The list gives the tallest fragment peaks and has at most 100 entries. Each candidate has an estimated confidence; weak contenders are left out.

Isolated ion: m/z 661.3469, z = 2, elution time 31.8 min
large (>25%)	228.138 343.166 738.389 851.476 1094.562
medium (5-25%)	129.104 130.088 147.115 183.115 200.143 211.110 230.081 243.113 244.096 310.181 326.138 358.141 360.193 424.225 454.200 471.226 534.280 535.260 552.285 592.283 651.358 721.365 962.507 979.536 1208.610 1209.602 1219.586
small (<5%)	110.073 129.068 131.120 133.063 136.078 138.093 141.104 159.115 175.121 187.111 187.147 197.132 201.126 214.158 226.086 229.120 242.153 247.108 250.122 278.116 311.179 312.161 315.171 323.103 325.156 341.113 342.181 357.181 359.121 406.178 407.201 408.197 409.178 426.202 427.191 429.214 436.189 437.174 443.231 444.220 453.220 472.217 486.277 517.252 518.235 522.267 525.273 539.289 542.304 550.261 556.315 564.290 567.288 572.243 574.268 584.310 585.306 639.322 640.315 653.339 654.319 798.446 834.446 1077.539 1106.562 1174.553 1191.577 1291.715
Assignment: LNDQISVQNYK
Estimated confidence: high
Not ruled out: n/a
PTMs: none | Error: +9.0 ppm | Cleavages seen: 10 of 10 | Protein match: Kelch-like protein 14 (KLHL14, Q9P2G3) | Location: 177-187 | Taxon: Homo sapiens | Measured neutral mass: 1320.679 Da
Assignments: {"y1-H2O": 129.104, "y1-NH3": 130.088, "immonium Y": 136.078, "y1": 147.115, "internal SV-CO": 159.115, "internal IS-H2O": 183.115, "internal SV": 187.111, "a2": 200.143, "internal IS": 201.126, "b2-NH3": 211.110, "internal QI-CO": 214.158, "b2": 228.138, "internal ND": 230.081, "internal QI": 242.153, "internal QN": 243.113, "internal DQ": 244.096, "internal NY-CO": 250.122, "internal NY": 278.116, "y2": 310.181, "a3": 315.171, "b3-H2O": 325.156, "b3-NH3": 326.138, "internal VQN": 342.181, "b3": 343.166, "internal DQI": 357.181, "internal NDQ": 358.141, "internal QNY": 406.178, "y3-NH3": 407.201, "y3": 424.225, "internal SVQN": 429.214, "a4": 443.231, "b4-H2O": 453.220, "b4-NH3": 454.200, "b4": 471.226, "y4-NH3": 535.260, "y4": 552.285, "a5": 556.315, "b5-NH3": 567.288, "b5": 584.310, "y5": 651.358, "b6-H2O": 653.339, "b6-NH3": 654.319, "y6-NH3": 721.365, "y6": 738.389, "y7-NH3": 834.446, "y7": 851.476, "y8-NH3": 962.507, "y8": 979.536, "y9-NH3": 1077.539, "y9": 1094.562, "y10-NH3": 1191.577, "y10": 1208.610}

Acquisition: The sample originates from Homo sapiens. Precursor fragmentation: HCD.